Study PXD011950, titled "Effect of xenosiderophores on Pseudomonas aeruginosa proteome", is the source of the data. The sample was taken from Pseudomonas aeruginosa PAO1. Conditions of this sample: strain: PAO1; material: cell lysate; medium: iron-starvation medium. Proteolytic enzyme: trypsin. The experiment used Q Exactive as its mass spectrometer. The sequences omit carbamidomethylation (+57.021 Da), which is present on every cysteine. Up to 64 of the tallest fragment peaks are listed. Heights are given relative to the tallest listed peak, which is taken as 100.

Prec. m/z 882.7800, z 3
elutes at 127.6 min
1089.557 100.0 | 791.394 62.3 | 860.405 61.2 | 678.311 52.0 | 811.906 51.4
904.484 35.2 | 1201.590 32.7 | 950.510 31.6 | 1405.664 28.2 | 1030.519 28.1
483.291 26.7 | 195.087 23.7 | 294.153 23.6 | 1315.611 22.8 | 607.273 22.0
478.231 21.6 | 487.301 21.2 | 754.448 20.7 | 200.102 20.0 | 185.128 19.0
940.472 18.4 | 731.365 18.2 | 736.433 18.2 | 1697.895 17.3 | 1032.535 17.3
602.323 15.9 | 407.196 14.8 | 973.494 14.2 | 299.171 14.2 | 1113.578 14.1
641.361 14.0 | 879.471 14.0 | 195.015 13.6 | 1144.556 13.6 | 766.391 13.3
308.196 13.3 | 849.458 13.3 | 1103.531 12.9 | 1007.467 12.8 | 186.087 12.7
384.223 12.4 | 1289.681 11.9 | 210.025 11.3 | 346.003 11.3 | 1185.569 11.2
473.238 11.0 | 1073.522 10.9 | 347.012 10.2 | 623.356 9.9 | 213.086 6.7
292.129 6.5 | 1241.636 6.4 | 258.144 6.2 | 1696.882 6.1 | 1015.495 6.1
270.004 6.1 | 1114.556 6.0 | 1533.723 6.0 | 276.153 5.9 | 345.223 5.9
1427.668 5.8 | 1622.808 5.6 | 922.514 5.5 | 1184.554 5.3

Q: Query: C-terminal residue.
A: Lysine (K)

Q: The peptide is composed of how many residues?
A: 26 residues long.

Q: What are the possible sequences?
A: AIAQVGTISANSDESIGQIIAEAMEK
How sure: very high, 99%
Other contenders: none

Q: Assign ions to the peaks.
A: {"y_2": 276.153, "y_3": 407.196, "y_4": 478.231, "y_5": 607.273, "y_6": 678.311, "y_7": 791.394, "y_8": 904.484, "y_9": 1032.535, "y_10": 1089.557, "y_12": 1289.681, "b_2": 185.128, "b_4": 384.223, "b_5": 483.291, "b_7": 641.361, "b_8": 754.448, "b_12": 1113.578, "y_2-H2O": 258.144, "y_21-H2O²⁺": 1073.522, "b_8-H2O": 736.433, "b_15-NH3": 1427.668, "internal AN": 186.087, "internal AQ": 200.102, "internal AQV": 299.171}
Likely interfering peptide: GHVPFLDIAYQGFGNGIEEDAAAVR (3+), giving b_2 195.087, b_3 294.153, y_3 345.223, y_5 487.301, y_6 602.323, y_7 731.365, b_7 766.391, y_8 860.405, b_8 879.471, b_9 950.510, y_9 973.494, y_10 1030.519, y_11 1144.556, b_11 1241.636, y_14 1405.664, y_15 1533.723